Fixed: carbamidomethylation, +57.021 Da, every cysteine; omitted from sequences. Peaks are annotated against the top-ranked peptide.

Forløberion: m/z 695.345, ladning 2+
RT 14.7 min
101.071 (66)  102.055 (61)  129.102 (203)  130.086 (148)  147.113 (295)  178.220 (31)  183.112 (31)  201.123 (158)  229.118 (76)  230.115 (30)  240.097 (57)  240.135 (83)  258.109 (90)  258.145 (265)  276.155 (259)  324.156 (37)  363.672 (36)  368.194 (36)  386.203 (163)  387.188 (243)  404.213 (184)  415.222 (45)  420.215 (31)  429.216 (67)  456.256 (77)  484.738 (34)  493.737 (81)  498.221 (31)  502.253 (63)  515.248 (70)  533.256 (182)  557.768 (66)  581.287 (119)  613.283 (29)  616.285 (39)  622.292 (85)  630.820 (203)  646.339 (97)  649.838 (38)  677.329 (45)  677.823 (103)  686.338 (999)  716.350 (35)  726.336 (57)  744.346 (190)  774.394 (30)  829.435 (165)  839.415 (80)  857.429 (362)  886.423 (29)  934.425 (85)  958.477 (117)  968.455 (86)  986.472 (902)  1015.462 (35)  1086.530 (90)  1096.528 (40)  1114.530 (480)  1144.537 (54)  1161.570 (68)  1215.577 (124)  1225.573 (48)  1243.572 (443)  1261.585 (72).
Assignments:
ion	m/z
y1	147.113
y2	276.155
y3	404.213
y4	533.256
y5	646.339
y6	774.394
y7	934.425
y9	1161.570
y9(2+)	581.287
y10(2+)	630.820
b2	229.118
b4	456.256
b5	616.285
b6	744.346
b7	857.429
b7(2+)	429.216
b8	986.472
b8(2+)	493.737
b9	1114.530
b9(2+)	557.768
b10	1243.572
b10(2+)	622.292
y1-18	129.102
y1-17	130.086
y2-18	258.145
y3-18	386.203
y3-17	387.188
y4-18	515.248
y9-17	1144.537
b6-18	726.336
b6-18(2+)	363.672
b7-18	839.415
b7-18(2+)	420.215
b8-18	968.455
b8-18(2+)	484.738
b9-18	1096.528
b10-18(2+)	613.283
a1	102.055
a2	201.123
a6	716.350
a7	829.435
a8	958.477
a9	1086.530
a10	1215.577
precursor-18(2+)	686.338
internal-EQ-28	230.115
internal-EQ-18	240.097
internal-EQ	258.109
imm(Q)	101.071
Ranking:
- EVARCQLEQEK, high, 99%
Modified residues: only the fixed ones
Chemical formula: C56H96N18O21S
Backbone bonds with an ion: 9 of 10
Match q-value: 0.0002
Observed mass: 1388.675 Da
Order taken from the database: A3-R4

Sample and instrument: Sample conditions: run type: standard; material: synthetic tryptic peptide pool. The spectra come from Orbitrap Fusion ETD, and fragmentation was by HCD. Origin: chemical peptide synthesis.